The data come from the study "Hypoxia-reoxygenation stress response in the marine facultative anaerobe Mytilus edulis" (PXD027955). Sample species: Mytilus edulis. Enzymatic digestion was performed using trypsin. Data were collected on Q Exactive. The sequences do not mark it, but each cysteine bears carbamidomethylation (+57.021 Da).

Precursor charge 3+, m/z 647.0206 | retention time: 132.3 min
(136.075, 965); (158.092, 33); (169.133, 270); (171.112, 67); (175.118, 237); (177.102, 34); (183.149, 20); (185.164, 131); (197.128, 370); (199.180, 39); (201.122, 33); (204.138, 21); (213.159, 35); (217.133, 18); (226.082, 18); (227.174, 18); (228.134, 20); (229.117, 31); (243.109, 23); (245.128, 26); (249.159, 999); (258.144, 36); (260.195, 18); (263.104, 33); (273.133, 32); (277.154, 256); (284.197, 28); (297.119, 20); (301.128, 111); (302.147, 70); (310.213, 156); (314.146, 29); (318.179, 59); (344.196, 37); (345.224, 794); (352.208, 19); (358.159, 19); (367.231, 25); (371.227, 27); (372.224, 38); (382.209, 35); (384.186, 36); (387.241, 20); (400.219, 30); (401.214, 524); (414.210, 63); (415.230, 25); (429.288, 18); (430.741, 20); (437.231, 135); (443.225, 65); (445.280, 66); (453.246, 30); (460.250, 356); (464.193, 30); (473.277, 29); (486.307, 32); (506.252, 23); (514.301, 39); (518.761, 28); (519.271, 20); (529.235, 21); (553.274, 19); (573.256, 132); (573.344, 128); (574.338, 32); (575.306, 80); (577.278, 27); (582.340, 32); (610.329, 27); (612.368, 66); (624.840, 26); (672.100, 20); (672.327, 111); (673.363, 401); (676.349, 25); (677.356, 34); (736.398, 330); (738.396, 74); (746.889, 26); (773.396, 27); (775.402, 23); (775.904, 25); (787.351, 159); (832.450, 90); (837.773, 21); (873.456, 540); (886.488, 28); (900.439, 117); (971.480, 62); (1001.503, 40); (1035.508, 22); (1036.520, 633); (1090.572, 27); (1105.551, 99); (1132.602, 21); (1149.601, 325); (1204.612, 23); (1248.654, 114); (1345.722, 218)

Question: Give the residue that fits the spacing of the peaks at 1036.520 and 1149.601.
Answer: The step is 113.081; leucine or isoleucine (L/I) has residue mass 113.084 and matches it.

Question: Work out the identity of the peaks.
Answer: 175.118: y1+ +R; 345.224: y3+ +GI; 460.250: y4+ +N(+0.98); 736.398: y6+ +YI; 873.456: y7+ +H; 437.231: y7++; 1036.520: y8+ +Y; 518.761: y8++; 1149.601: y9+ +I; 575.306: y9++; 624.840: y10++ +V; 1345.722: y11+ +P; 673.363: y11++; 775.402: y13++ +GF; 277.154: b2+ +YI; 158.092: y1-NH3+; 443.225: y4-NH3+; 372.224: b3-H2O+; 249.159: a2+; 169.133: internal PV-CO; 171.112: internal LG; 185.164: internal VI-CO; 197.128: internal PV; 199.180: internal IL-CO; 201.122: internal IN(+0.98)-CO; 213.159: internal VI; 217.133: internal FP-CO; 227.174: internal IL; 229.117: internal IN(+0.98); 245.128: internal FP; 273.133: internal YH-CO; 284.197: internal ILG; 301.128: internal YH; 302.147: internal GFP; 310.213: internal PVI; 318.179: internal LGF; 344.196: internal FPV; 414.210: internal IYH; 415.230: internal LGFP; 464.193: internal YHY; 473.277: internal PVIY; 529.235: internal HYIN(+0.98); 577.278: internal IYHY; 610.329: internal PVIYH; 773.396: internal PVIYHY; 136.075: Y immonium; 775.904: y13++ isotope

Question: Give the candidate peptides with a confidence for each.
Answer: YILGFPVIYHYIN(+0.98)GIR 99%